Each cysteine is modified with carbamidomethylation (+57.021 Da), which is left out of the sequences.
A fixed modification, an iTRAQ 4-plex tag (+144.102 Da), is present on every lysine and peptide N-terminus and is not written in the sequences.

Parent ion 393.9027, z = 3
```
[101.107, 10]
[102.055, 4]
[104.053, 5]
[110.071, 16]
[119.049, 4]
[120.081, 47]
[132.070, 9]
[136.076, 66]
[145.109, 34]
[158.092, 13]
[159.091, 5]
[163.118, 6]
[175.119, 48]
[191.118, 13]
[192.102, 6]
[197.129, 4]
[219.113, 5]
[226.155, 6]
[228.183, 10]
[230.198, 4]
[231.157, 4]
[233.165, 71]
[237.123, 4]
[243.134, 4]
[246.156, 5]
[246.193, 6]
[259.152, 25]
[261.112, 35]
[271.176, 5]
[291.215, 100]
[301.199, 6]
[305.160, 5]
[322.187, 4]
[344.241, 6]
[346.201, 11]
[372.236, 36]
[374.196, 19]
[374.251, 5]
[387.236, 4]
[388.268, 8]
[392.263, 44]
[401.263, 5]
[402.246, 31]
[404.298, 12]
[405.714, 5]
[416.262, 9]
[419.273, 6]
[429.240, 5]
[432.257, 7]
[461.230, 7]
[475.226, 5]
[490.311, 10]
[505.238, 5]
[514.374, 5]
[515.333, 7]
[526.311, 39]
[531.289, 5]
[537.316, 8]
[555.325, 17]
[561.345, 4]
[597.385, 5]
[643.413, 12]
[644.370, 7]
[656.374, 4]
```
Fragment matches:
y1 +K 291.215
y2 +T 392.263
y3 +Y 555.325
b1 +N 259.152
b2 +L 372.236
b4 +PG 526.311
y2-18 374.251
y3-18 537.316
a1 231.157
a2 344.241
imm Y 136.076
tag ion 145.109
Top hit: NLPGVYTK
Posterior probability: 0.99
Mods: only the fixed ones; Calculated mass: 1178.6903 Da; Precursor mass error: -3.4 ppm; Intensity explained: 41%; Bonds covered: 6 of 7; Source protein: Serine protease 52 (Prss52, Q9D9M0); Precursor neutral mass: 1178.686 Da

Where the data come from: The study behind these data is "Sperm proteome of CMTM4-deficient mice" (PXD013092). The biological source of the sample is Mus musculus. Recorded for this sample: material: sperm; itraq mix: Cmtm4 knockout and wild type. Proteolytic enzyme: trypsin. Data were collected on Q Exactive.